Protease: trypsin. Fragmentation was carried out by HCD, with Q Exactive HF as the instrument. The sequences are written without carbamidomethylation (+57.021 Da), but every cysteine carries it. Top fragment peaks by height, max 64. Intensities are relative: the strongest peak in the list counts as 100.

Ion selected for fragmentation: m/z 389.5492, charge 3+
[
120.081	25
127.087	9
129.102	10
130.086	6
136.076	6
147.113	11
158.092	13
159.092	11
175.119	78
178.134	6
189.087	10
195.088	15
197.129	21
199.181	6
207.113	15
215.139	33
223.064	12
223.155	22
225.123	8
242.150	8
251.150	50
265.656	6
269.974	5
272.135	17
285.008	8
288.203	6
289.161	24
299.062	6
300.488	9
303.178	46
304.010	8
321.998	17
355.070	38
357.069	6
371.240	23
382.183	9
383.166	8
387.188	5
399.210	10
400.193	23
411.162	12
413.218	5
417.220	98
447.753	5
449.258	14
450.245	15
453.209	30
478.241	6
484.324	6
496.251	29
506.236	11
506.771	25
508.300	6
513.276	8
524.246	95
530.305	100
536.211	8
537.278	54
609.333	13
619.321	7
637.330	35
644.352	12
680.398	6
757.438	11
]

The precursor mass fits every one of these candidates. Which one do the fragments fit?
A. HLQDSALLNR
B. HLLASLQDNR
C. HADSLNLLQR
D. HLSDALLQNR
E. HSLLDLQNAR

D
How many b and y ions does each candidate match? 3 for A, 3 for B, 4 for C, 9 for D and 1 for E.

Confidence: 99%
Ion assignments: 175.119 (y1+); 289.161 (y2+); 417.220 (y3+); 530.305 (y4+); 265.656 (y4++); 251.150 (b2+); 453.209 (b4+); 524.246 (b5+); 637.330 (b6+); 158.092 (y1-NH3+); 272.135 (y2-NH3+); 399.210 (y3-H2O+); 400.193 (y3-NH3+); 513.276 (y4-NH3+); 506.771 (y9-NH3++); 506.236 (b5-H2O+); 619.321 (b6-H2O+); 223.155 (a2+); 496.251 (a5+); 609.333 (a6+); 242.150 (LQ internal); 387.188 (LSDA internal)